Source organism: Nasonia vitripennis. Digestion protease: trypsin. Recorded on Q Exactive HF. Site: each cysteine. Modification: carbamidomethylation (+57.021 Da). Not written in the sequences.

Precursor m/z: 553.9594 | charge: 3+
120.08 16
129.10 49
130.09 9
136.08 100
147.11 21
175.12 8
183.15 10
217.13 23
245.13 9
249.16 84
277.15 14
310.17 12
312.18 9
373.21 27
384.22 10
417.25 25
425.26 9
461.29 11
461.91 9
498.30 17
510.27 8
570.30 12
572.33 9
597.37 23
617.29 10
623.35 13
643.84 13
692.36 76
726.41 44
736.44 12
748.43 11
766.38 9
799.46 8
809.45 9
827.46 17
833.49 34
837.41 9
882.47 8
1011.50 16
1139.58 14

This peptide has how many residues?
13 residues long.

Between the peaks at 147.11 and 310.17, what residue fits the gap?
A residue mass of 163.06, that of tyrosine (Y), matches the observed gap of 163.06.

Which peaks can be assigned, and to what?
mz,ion
147.11,y1 +K
310.17,y2 +Y
384.22,y6^2+
1011.50,y8 +ED
1139.58,y9 +K
570.30,y9^2+
643.84,y10^2+ +F
692.36,y11^2+ +P
461.91,y11^3+
277.15,b2 +YL
129.10,y1-18
130.09,y1-17
249.16,a2
217.13,internal PF-28
245.13,internal PF
617.29,internal PFKED
120.08,imm(F)
136.08,imm(Y)

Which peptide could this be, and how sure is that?
YLPFKEDDKTLYK
Confidence in the match: 99%
Competing matches: n/a
Looks chimeric with: LREVVETPLLHPEK, charge 3, m/z 553.99; its peaks: y3 373.21, b4 498.30, y4 510.27, b5 597.37, y5 623.35, b6 726.41, y6 736.44, b7 827.46, y7 833.49